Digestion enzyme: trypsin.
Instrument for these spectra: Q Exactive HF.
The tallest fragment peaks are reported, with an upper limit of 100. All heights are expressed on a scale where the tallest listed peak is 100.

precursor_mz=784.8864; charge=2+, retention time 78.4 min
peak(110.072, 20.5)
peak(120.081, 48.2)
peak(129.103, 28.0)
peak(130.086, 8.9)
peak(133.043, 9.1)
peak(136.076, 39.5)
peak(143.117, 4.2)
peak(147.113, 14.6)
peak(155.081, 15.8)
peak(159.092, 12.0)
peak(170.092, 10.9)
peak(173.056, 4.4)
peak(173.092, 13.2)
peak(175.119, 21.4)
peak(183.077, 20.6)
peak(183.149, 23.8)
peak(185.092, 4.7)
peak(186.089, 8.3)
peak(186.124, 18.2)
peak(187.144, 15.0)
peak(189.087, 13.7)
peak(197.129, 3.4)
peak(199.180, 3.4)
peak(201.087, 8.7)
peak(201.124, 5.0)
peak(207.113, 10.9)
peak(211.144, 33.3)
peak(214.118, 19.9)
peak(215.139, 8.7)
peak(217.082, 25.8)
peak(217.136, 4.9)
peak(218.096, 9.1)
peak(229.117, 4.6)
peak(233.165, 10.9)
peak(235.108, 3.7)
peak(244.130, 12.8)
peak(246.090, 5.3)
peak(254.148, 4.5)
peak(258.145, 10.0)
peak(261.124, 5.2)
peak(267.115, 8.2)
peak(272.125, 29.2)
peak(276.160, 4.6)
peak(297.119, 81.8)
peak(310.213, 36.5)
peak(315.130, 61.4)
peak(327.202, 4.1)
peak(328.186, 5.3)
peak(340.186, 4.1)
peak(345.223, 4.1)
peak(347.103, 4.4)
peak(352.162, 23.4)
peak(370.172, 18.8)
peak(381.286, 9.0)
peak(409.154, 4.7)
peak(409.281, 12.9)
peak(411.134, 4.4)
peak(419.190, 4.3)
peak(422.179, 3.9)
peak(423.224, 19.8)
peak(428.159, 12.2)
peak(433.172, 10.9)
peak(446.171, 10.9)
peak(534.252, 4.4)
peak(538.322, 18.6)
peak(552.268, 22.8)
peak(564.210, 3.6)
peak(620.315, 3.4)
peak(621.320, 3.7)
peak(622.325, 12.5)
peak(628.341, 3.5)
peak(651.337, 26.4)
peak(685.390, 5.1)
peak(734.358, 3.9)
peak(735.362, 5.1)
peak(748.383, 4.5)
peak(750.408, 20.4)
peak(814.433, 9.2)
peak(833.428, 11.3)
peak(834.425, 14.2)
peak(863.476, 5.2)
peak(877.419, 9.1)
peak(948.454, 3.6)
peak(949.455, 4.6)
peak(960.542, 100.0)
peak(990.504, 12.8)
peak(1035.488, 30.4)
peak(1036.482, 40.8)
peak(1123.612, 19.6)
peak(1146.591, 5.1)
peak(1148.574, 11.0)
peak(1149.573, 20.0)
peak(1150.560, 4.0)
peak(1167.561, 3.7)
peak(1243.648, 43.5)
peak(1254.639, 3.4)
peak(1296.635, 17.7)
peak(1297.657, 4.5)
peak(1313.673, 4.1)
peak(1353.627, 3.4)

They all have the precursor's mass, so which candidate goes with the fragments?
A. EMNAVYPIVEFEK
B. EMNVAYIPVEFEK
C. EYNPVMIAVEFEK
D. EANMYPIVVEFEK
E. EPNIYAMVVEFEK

D, EANMYPIVVEFEK.

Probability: 99%
Fragment annotation:
  960.542 y8
  297.119 b3-H2O
  315.130 b3
  120.081 immonium F
  136.076 immonium Y
  310.213 int. PIV
  129.103 y1-H2O
  651.337 y5
  552.268 y4
  183.077 b2-H2O
  750.408 y6
  423.224 y3
  1123.612 y9
  538.322 int. PIVVE
  147.113 y1
  173.092 a2
  409.281 int. PIVV
  428.159 b4-H2O
  446.171 b4
  258.145 y2-H2O
  130.086 y1-NH3
  201.087 b2
  328.186 int. VVE
  685.390 int. PIVVEF
  409.154 int. NMY
  276.160 y2
  534.252 y4-H2O
  1254.639 y10
Another precursor seems to contribute: DGVFLSDVNTGWTR, charge 2, m/z 783.88; its peaks: b2 173.056, y1 175.119, b3 272.125, b4 419.190, y5 620.315, y6 734.358, y7 833.428, y8 948.454, y9 1035.488, y10 1148.574